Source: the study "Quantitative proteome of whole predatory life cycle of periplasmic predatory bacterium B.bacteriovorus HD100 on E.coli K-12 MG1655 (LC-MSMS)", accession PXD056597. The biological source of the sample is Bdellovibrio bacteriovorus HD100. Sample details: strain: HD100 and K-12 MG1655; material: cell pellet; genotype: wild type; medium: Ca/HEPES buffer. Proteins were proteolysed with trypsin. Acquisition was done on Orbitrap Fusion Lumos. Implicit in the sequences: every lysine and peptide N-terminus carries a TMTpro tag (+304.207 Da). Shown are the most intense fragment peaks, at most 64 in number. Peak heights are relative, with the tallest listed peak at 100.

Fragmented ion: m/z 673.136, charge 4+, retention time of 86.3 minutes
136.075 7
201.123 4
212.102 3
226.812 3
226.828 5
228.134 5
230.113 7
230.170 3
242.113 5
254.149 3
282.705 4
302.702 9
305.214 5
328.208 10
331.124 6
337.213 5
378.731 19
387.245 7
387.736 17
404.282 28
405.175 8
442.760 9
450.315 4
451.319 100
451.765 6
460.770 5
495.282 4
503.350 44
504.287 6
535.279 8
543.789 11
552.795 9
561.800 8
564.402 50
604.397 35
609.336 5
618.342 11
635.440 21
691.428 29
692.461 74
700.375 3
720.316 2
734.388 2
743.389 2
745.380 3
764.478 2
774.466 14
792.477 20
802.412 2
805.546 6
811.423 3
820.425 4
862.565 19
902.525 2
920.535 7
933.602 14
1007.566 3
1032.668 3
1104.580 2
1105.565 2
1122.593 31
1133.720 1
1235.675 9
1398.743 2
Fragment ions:
- Imm-Y, 136.075
- int(VT), 201.123
- int(TQ-H2O), 212.102
- int(VAG), 228.134
- int(TQ), 230.113
- y(2)++, 282.705
- cleaved tag, 305.214
- int(QSD), 331.124
- b(1), 404.282
- y(1), 451.319
- b(2), 503.350
- y(2), 564.402
- b(3), 604.397
- y(3), 635.440
- b(4), 691.428
- y(4), 692.461
- a(5), 764.478
- b(5)-H2O, 774.466
- b(5), 792.477
- y(5), 805.546
- y(6), 862.565
- b(6)-H2O, 902.525
- b(6), 920.535
- y(7), 933.602
- b(7), 1007.566
- y(8), 1032.668
- b(8)-H2O, 1104.580
- b(8)-NH3, 1105.565
- b(8), 1122.593
- y(9), 1133.720
- b(9), 1235.675
- b(10), 1398.743
Candidate: VVTSTQSDIYSATVAGIGALK - tentative, 50% or VVTSTQSDLYSATVAGIGALK - tentative, 50%
Mass alone cannot separate the I and L versions.